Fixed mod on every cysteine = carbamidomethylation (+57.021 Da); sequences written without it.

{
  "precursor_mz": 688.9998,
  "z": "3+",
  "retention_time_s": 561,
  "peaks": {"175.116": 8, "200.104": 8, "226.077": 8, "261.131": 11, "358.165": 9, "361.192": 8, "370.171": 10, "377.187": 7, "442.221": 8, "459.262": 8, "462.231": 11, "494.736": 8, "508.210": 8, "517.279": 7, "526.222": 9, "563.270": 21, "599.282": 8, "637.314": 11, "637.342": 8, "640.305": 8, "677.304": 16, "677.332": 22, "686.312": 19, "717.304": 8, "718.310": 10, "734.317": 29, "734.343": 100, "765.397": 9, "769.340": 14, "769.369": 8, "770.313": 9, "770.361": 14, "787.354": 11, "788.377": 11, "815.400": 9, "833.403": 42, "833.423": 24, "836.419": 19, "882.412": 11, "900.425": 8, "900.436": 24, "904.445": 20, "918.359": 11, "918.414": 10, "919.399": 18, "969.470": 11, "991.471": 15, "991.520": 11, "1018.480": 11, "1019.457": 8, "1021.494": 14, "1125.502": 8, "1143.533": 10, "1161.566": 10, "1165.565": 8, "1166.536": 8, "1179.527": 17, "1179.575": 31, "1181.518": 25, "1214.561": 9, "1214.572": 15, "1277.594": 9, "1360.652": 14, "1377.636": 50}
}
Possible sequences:
- SPGNTSAATISSSAVGNTTADR (99%)
PTMs: none
Formula: C81H137N27O36
Error: +2.7 ppm
Matched intensity: 40%
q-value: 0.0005
Annotated peaks: 175.12: y1, 370.17: int. PGNT, 462.23: y4, 526.22: b6-H2O, 563.27: y5, 677.33: y6, 686.31: b8, 717.30: y7-NH3, 734.34: y7, 769.34: b9-H2O, 787.35: b9, 815.40: y8-H2O, 833.40: y8, 900.44: b10, 904.45: y9, 969.47: b11-H2O, 991.47: y10, 1143.53: b13-H2O, 1165.57: y12, 1214.56: b14-H2O

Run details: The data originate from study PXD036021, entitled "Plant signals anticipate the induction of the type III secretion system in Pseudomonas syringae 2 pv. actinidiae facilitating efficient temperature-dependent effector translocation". Sample from Pseudomonas syringae. Experimental condition: material: culture supernatant (secretome); medium: hrp-inducing minimal medium (HIM). Proteins were subjected to digestion with trypsin. Instrument of acquisition: TripleTOF 5600.